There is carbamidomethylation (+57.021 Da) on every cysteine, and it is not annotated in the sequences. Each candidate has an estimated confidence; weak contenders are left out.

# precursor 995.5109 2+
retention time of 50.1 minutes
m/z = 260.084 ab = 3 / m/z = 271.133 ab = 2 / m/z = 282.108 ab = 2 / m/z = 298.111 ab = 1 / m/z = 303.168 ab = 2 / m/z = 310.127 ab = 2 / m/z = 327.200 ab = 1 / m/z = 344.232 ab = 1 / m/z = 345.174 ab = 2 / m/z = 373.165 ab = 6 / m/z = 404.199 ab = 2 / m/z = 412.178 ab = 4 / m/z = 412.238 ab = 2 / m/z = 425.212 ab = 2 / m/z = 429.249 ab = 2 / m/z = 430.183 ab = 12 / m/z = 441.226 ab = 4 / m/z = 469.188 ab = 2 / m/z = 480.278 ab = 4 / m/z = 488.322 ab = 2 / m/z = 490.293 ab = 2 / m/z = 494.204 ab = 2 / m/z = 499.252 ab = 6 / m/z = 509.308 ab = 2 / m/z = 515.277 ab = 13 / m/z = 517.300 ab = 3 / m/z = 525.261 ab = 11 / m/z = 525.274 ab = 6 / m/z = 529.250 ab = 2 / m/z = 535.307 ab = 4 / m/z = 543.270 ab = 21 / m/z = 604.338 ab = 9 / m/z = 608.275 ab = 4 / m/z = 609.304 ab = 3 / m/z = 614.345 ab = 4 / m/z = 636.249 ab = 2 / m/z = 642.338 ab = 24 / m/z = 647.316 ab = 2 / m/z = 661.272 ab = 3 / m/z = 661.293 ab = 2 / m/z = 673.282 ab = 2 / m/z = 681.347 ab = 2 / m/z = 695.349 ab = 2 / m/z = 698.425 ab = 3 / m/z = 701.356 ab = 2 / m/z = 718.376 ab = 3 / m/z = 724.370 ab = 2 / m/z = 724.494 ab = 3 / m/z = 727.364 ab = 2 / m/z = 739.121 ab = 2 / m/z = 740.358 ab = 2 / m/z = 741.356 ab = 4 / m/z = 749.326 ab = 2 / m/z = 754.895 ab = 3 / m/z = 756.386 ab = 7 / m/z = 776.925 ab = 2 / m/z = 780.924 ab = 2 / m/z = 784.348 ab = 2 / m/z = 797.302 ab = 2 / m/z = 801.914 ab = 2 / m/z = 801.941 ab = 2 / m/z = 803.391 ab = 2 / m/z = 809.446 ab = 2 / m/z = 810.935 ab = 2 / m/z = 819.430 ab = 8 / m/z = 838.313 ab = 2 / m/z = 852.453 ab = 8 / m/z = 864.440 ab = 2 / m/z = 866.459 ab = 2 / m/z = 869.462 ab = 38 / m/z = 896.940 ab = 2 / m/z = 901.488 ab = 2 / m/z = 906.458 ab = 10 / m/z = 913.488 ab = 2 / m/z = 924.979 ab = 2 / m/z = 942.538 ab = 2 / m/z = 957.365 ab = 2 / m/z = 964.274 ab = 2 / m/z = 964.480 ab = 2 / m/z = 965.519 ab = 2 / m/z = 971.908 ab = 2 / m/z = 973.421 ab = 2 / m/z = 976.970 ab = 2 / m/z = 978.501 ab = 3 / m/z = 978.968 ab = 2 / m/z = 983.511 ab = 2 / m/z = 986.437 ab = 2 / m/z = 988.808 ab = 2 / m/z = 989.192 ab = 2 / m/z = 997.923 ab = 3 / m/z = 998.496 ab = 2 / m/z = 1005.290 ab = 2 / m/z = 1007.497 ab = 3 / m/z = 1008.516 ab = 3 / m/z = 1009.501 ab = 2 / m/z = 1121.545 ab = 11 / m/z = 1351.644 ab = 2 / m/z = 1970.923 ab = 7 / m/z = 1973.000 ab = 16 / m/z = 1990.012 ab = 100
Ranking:
1) DGSIGIVNINTSTNSTIQR - 0.99
Cleavages seen: 14 of 18; Residues whose order the peaks leave open: D1-S3, T16-I17, Q18-R19
Ions assigned:
- 303.168: y(2)
- 517.300: y(4)
- 604.338: y(5)
- 718.376: y(6)
- 819.430: y(7)
- 906.458: y(8)
- 1007.497: y(9)
- 1121.545: y(10)
- 724.370: y(13)(2+)
- 780.924: y(14)(2+)
- 809.446: y(15)(2+)
- 260.084: b(3)
- 373.165: b(4)
- 430.183: b(5)
- 543.270: b(6)
- 642.338: b(7)
- 756.386: b(8)
- 869.462: b(9)
- 983.511: b(10)
- 701.356: y(6)-NH3
- 609.304: y(11)-NH3(2+)
- 412.178: b(5)-H2O
- 525.261: b(6)-H2O
- 852.453: b(9)-NH3
- 965.519: b(10)-H2O
- 345.174: a(4)
- 515.277: a(6)
- 614.345: a(7)
- 327.200: int IVN

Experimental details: For digestion, trypsin was used.